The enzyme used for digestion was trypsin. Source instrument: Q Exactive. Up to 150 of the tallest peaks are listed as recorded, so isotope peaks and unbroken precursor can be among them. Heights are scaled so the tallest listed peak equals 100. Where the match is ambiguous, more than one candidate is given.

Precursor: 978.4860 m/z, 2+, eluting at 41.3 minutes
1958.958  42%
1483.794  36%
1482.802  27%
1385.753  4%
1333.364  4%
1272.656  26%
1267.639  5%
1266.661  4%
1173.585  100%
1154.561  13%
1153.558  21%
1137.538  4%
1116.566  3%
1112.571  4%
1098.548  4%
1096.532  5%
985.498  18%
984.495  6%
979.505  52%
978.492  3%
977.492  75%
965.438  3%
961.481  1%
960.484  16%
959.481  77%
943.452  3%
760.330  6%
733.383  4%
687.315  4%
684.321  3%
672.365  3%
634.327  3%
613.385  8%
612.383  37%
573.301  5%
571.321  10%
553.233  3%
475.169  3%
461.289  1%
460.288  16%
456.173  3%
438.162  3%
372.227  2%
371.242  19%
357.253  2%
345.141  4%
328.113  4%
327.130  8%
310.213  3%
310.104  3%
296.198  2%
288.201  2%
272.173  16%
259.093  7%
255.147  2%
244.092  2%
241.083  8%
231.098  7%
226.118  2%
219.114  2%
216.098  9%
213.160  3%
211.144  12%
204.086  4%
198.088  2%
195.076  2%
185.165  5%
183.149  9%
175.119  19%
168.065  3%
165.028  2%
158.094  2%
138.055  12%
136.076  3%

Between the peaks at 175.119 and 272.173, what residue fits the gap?
That is a gap of 97.054, so it matches proline (P) (residue mass 97.053).

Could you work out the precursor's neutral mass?
1954.957 Da, from (m/z − 1.00728) × 2.

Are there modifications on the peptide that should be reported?
No, nothing to report.

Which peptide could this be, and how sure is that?
1. EESQPLVGQQSTVSDVPR - 99%

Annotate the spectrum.
158.094 (y1-NH3) | 175.119 (y1) | 183.149 (int PL-CO) | 185.165 (int LV-CO) | 198.088 (int SQ-H2O) | 211.144 (int PL) | 213.160 (int LV) | 216.098 (int SQ) | 226.118 (int QP) | 231.098 (a2) | 241.083 (b2-H2O) | 255.147 (y2-NH3) | 259.093 (b2) | 272.173 (y2) | 310.213 (int PLV) | 327.130 (int ESQ-H2O) | 328.113 (b3-H2O) | 345.141 (int ESQ) | 371.242 (y3) | 456.173 (b4-H2O) | 573.301 (y5) | 672.365 (y6) | 684.321 (b6) | 733.383 (y14-NH3++) | 978.492 (p++) | 1096.532 (b10) | 1098.548 (y10-H2O) | 1116.566 (y10) | 1173.585 (y11) | 1272.656 (y12) | 1385.753 (y13) | 1482.802 (y14) | 1483.794 (y14 isotope)

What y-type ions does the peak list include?
y1, y2, y3, y5, y6, y10, y11, y12, y13 and y14.

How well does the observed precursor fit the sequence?
The theoretical m/z is 978.4871, which gives an error of -1.1 ppm.